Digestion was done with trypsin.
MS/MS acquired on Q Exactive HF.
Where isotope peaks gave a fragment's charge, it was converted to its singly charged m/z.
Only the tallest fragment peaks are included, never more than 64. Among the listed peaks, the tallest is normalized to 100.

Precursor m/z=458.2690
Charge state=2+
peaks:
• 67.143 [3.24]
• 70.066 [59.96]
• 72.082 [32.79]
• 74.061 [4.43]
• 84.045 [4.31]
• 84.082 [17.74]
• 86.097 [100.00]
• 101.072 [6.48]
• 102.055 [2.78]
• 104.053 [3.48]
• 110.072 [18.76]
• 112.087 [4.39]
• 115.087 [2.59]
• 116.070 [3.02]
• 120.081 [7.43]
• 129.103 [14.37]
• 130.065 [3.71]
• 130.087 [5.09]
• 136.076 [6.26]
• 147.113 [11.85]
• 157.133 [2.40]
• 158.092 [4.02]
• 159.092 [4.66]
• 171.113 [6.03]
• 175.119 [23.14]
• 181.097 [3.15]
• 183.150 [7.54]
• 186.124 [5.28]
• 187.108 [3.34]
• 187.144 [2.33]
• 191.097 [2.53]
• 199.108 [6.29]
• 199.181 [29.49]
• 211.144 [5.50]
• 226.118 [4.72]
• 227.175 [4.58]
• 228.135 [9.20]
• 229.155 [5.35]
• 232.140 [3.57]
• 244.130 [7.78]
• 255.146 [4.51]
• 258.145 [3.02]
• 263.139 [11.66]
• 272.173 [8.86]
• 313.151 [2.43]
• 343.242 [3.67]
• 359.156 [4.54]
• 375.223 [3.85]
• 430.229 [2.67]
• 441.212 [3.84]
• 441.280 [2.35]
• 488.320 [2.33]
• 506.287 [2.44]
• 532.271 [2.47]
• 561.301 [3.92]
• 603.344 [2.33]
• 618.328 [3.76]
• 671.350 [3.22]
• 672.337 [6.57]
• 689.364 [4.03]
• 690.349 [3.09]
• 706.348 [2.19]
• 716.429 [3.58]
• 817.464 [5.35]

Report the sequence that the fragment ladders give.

The neutral mass of the precursor (m/z 458.2690, 2+) is 914.523 Da.

With water plus a proton (19.018) as the starting point, the y ladder from the C-terminus reads:
y1 147.113: +128.095 = K
y3 375.223: +228.110 = maybe D + L/I, or E + V, or M + P; order not shown
y4 561.301: +186.078 = W
y5 689.364: +128.063 = Q
Taking the last y ion from MH+ leaves 226.17 = maybe L/I + L/I

So far the sequence reads [gap 226.17]QW[gap 228.110]K, with masses in place of the unread parts.

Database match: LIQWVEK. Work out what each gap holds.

The gap of 226.17 is LI, calculated 226.168.
The gap of 228.110 is VE, calculated 228.111.
Its calculated mass is 914.523 Da, and the precursor gives 914.523.

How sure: 0.90
Interpreted peaks:
147.113 → y1
375.223 → y3
561.301 → y4
689.364 → y5
227.175 → b2
129.103 → y1-H2O
130.087 → y1-NH3
258.145 → y2-H2O
671.350 → y5-H2O
672.337 → y5-NH3
199.181 → a2
72.082 → imm. V
84.045 → imm. E-H2O
84.082 → imm. K-NH3
86.097 → imm. L/I
101.072 → imm. Q
102.055 → imm. E
159.092 → imm. W